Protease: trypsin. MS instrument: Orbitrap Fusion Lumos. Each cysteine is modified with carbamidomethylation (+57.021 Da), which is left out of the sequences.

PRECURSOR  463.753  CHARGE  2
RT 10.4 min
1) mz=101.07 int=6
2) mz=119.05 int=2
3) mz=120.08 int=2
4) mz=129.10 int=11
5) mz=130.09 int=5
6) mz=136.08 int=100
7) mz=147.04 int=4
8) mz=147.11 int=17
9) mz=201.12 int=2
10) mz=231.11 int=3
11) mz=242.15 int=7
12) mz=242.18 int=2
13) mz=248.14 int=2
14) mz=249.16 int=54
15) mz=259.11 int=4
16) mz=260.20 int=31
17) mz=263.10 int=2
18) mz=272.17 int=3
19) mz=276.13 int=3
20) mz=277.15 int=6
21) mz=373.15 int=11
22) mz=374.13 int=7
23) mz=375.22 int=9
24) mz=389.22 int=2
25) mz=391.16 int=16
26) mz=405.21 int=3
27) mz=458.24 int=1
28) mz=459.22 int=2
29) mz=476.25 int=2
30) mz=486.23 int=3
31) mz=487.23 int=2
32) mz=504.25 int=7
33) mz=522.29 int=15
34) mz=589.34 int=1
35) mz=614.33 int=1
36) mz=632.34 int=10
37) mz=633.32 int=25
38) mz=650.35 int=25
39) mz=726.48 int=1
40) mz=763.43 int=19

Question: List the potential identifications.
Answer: YLQFDIK, probability 0.99

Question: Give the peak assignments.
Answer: y1 at 147.11, y2 at 260.20, y3 at 375.22, y4 at 522.29, y5 at 650.35, y6 at 763.43, b2 at 277.15, b3 at 405.21, y1-H2O at 129.10, y1-NH3 at 130.09, y5-H2O at 632.34, y5-NH3 at 633.32, a2 at 249.16, LQ internal at 242.15, QF-CO internal at 248.14, FD internal at 263.10, QF internal at 276.13, LQF internal at 389.22, QFD internal at 391.16, LQFD internal at 504.25, imm Q at 101.07, imm F at 120.08, imm Y at 136.08

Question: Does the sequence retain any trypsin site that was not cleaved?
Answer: No, none.